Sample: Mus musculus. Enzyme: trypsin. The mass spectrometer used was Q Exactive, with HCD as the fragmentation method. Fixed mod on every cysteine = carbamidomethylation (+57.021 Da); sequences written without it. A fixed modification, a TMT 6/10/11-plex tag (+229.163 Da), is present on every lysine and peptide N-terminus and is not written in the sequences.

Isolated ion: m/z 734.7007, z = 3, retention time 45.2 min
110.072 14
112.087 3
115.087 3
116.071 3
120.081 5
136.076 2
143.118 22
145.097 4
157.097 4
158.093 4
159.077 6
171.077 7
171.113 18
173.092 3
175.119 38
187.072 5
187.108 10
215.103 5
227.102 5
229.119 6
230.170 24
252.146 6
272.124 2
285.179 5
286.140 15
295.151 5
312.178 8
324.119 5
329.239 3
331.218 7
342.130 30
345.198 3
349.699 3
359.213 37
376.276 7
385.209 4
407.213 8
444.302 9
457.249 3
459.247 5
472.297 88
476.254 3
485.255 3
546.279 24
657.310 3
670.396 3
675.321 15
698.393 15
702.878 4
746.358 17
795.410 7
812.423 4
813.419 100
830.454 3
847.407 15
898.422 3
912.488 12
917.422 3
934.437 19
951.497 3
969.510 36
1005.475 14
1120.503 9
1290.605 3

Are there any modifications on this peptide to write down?
No reportable modification.

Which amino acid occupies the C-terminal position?
Arginine (R)

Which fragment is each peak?
813.42 is b5, 472.30 is b2, 175.12 is y1, 359.21 is b1, 969.51 is b7, 342.13 is int. PED, 230.17 is intact tag, 546.28 is y4, 143.12 is int. GL-CO, 934.44 is y8, 171.11 is int. GL, 746.36 is y6, 847.41 is y7, 675.32 is y5, 698.39 is b4, 286.14 is int. GLD, 1005.48 is y9, 110.07 is immonium H, 912.49 is b6, 187.11 is int. DV-CO, 444.30 is a2, 1120.50 is y10, 312.18 is y2, 795.41 is b5-H2O, 331.22 is a1, 229.12 is int. LD, 159.08 is int. AS, 459.25 is y3, 187.07 is int. DA, 215.10 is int. DV, 227.10 is int. PE, 120.08 is immonium F, 324.12 is int. PED-H2O, 295.15 is y2-NH3, 157.10 is int. VG, 158.09 is y1-NH3, 385.21 is int. DVGL, 145.10 is int. TA-CO, 173.09 is int. TA, 112.09 is immonium R-NH3, 1290.61 is y12, 657.31 is y5-H2O, 951.50 is b7-H2O, 670.40 is a4, 272.12 is int. DVG

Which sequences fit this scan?
ELPEDVGLDASTAESFHR 99%